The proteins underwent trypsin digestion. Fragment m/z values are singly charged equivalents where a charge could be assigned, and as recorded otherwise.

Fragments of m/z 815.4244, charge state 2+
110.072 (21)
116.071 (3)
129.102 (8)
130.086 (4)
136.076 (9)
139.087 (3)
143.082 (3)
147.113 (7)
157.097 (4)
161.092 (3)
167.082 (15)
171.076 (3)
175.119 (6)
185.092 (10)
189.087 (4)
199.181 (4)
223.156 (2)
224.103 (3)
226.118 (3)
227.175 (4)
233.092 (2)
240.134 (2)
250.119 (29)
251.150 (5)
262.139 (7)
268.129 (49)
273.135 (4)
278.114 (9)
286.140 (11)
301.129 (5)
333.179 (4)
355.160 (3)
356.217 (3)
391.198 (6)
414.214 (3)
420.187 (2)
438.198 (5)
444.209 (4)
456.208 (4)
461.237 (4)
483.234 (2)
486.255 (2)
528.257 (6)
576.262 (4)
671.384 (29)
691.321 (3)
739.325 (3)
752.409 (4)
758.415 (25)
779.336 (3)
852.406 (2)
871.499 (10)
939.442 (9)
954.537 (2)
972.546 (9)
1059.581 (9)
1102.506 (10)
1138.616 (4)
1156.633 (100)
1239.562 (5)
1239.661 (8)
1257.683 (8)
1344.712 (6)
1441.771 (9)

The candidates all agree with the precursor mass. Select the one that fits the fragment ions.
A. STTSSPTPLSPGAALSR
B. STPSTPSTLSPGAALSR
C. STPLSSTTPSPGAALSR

Answer: B, STPSTPSTLSPGAALSR.

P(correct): 99%
Explained peaks:
ion	m/z
y12+	1156.63
b3-H2O+	268.13
y7+	671.38
y8+	758.42
int. PS-H2O	167.08
b3+	286.14
y9+	871.50
int. PS	185.09
y11+	1059.58
y10+	972.55
y15+	1441.77
y13-H2O+	1239.66
y13+	1257.68
y1+	175.12
y14+	1344.71
y12-H2O+	1138.62
b2+	189.09
int. PS-CO	157.10
b5-H2O+	456.21
int. PGA	226.12
a2+	161.09
b4-H2O+	355.16
int. AA	143.08
b2-H2O+	171.08
y10-H2O+	954.54
int. PSTLS	486.26